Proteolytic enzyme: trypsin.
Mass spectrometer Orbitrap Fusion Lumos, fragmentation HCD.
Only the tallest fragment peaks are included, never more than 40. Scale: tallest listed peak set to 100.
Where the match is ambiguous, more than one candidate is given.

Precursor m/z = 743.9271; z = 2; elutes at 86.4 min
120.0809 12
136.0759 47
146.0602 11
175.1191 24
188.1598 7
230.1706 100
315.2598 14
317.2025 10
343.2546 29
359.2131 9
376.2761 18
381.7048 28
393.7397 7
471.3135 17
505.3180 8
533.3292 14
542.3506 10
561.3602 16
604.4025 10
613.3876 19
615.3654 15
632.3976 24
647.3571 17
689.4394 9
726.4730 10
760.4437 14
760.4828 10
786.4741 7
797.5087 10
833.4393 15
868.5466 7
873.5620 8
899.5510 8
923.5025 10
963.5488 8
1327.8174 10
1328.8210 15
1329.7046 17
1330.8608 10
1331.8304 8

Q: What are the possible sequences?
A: (tmt)-SASTAIYYLLR
Estimated confidence: confident, 99%

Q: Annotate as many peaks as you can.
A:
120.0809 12 ?
136.0759 47 imm Y
146.0602 11 ?
175.1191 24 y1
188.1598 7 ?
230.1706 100 cleaved tag
315.2598 14 ?
317.2025 10 b1
343.2546 29 ?
359.2131 9 ?
376.2761 18 ?
381.7048 28 ?
393.7397 7 ?
471.3135 17 ?
505.3180 8 ?
533.3292 14 ?
542.3506 10 ?
561.3602 16 ?
604.4025 10 ?
613.3876 19 ?
615.3654 15 ?
632.3976 24 ?
647.3571 17 b5
689.4394 9 ?
726.4730 10 ?
760.4437 14 b6
760.4828 10 ?
786.4741 7 ?
797.5087 10 ?
833.4393 15 ?
868.5466 7 ?
873.5620 8 ?
899.5510 8 ?
923.5025 10 b7
963.5488 8 ?
1327.8174 10 ?
1328.8210 15 ?
1329.7046 17 ?
1330.8608 10 ?
1331.8304 8 ?
Probable co-eluting peptide: (tmt)-LQAAIAALEK(tmt), charge 2, m/z 743.47; its peaks: y1 376.2761, b2 471.3135, y2 505.3180, b3 542.3506, b4 613.3876, y4 689.4394, b5 726.4730, y5 760.4828, b6 797.5087, b7 868.5466, y6 873.5620